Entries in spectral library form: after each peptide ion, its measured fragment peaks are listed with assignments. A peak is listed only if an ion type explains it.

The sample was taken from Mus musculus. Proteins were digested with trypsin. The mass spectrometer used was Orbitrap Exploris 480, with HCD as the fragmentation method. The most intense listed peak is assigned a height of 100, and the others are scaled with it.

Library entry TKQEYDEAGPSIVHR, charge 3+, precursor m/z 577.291
110.071 61 immonium H
136.076 28 immonium Y
175.119 22 y1+
230.150 11 b2+
354.712 45 y6++
383.221 13 y7++
411.245 25 y3+
470.233 100 b4-NH3+
611.363 33 y5+
708.419 31 y6+
765.447 32 y7+
836.467 11 y8+
894.378 13 b7+
How sure: confident, 99%

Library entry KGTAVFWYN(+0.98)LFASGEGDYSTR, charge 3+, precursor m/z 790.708
120.081 100 immonium F
136.075 35 immonium Y
159.092 15 immonium W
175.120 13 y1+
187.072 6 int. GE
191.117 10 int. FA-CO
219.113 7 int. FA
276.169 5 y2+
306.163 5 int. FW-CO
334.154 6 int. FW
363.203 7 y3+
457.282 14 b5+
477.204 5 y9-H2O++
486.210 6 y9++
521.732 5 y10++
526.265 25 y4+
604.345 14 b6+
641.305 6 y5+
698.312 47 y6+
827.361 11 y7+
884.375 48 y8+
953.490 14 b8+
971.409 73 y9+
1042.449 40 y10+
1068.519 22 b9+
1181.602 39 b10+
1189.523 32 y11+
1328.686 6 b11+
1329.681 7 b11+ 13C
How sure: confident, 99%

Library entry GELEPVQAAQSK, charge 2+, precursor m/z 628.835
129.102 7 y1-H2O+
130.086 2 y1-NH3+
147.113 5 y1+
159.076 8 a2+
169.134 5 int. PV-CO
187.071 31 b2+
197.128 5 int. PV
215.140 8 int. EL-CO
234.145 5 y2+
243.134 21 int. EL
272.159 5 a3+
300.156 26 b3+
325.189 6 int. PVQ
362.206 4 y3+
396.224 2 int. PVQA
401.202 4 a4+
414.733 23 y8++
429.196 6 b4+
433.242 7 y4+
504.278 10 y5+
595.321 5 int. PVQAAQ
615.306 4 y6-NH3+
632.336 12 y6+
731.410 5 y7+
810.443 2 y8-H2O+
811.430 3 y8-NH3+
828.458 100 y8+
940.480 3 y9-NH3+
957.503 12 y9+
1070.594 5 y10+
How sure: probable, 90%

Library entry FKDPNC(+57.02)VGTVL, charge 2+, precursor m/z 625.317
120.081 100 immonium F
132.102 57 y1+
133.044 22 immonium C(cam)
231.170 67 y2+
276.170 39 b2+
381.666 20 b6++
391.199 19 b3+
471.204 26 int. PNC(+57.02)V
501.231 34 b9-H2O++
510.243 22 b9++
762.329 28 b6+
861.385 43 b7+
1001.450 78 b9-H2O+
1019.463 88 b9+
1118.532 37 b10+
How sure: confident, 99%